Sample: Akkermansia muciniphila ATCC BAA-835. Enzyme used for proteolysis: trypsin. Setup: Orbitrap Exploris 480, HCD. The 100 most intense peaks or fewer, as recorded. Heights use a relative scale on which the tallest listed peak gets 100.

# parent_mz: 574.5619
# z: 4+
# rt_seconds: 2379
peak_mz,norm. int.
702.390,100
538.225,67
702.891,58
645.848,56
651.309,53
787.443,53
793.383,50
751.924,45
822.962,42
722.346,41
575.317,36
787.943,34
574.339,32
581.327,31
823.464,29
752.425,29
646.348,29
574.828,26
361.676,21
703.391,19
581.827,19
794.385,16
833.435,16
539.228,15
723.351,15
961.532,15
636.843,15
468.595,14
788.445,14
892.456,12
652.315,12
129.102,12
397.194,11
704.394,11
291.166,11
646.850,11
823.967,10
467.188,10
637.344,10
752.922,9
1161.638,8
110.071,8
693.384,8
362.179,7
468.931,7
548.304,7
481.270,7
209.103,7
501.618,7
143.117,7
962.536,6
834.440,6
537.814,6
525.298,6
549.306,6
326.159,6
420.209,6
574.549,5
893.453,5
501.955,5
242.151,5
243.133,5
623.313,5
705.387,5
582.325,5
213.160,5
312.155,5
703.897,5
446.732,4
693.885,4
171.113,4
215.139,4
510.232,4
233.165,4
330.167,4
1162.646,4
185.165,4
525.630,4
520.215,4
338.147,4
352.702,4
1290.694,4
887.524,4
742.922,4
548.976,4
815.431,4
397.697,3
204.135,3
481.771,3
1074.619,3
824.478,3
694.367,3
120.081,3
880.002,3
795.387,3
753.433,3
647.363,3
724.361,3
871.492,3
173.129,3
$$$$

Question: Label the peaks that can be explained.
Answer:
ion	m/z
y13^2	702.390
b5	538.225
y13^2 isotope	702.891
y12^2	645.848
b6	651.309
y15^2	787.443
b8	793.383
y14^2	751.924
y16^2	822.962
b7	722.346
y15^2 isotope	787.943
y11^2	581.327
y16^2 isotope	823.464
y14^2 isotope	752.425
y12^2 isotope	646.348
b7^2	361.676
y13^2 2nd isotope	703.391
y11^2 isotope	581.827
b8 isotope	794.385
y8	833.435
b5 isotope	539.228
b7 isotope	723.351
y9	961.532
y12-18^2	636.843
y13^3	468.595
y15^2 2nd isotope	788.445
b9	892.456
b6 isotope	652.315
y1-18	129.102
b8^2	397.194
y3	291.166
y12^2 2nd isotope	646.850
y16^2 2nd isotope	823.967
b4	467.188
y12-18^2 isotope	637.344
y14^2 2nd isotope	752.922
y11	1161.638
Imm-H	110.071
y13-18^2	693.384
b7^2 isotope	362.179
y13^3 isotope	468.931
y5	548.304
y9^2	481.270
b2	209.103
y14^3	501.618
AV-28 internal	143.117
y9 isotope	962.536
y8 isotope	834.440
y10^2	537.814
y15^3	525.298
y16^3 isotope	549.306
b6^2	326.159
y4	420.209
b9 isotope	893.453
y14^3 isotope	501.955
AAV internal	242.151
LE internal	243.133
a6	623.313
y11^2 2nd isotope	582.325
VL internal	213.160
LES-18 internal	312.155
y13^2 3rd isotope	703.897
b9^2	446.732
y13-18^2 isotope	693.885
AV internal	171.113
LE-28 internal	215.139
a5	510.232
LES internal	330.167
y11 isotope	1162.646
VL-28 internal	185.165
y15^3 isotope	525.630
b5-18	520.215
b3	338.147
y7^2	352.702
y12	1290.694
y14-18^2	742.922
y16^3	548.976
y8-18	815.431
b8^2 isotope	397.697
y2	204.135
y9^2 isotope	481.771
y10	1074.619
b8 2nd isotope	795.387
b7 2nd isotope	724.361

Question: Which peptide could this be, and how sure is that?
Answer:
1. HAEEALAAVLESIKEGVKESGK | 99%

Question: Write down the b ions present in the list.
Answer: b2, b3, b4, b5, b6, b7, b8 and b9.

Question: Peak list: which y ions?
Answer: y2, y3, y4, y5, y7, y8, y9, y10, y11, y12, y13, y14, y15 and y16.

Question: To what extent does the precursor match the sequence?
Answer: m/z (calc) = 574.5602; error = +2.9 ppm.

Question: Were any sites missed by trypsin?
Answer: Yes, 2: after K14 and K18.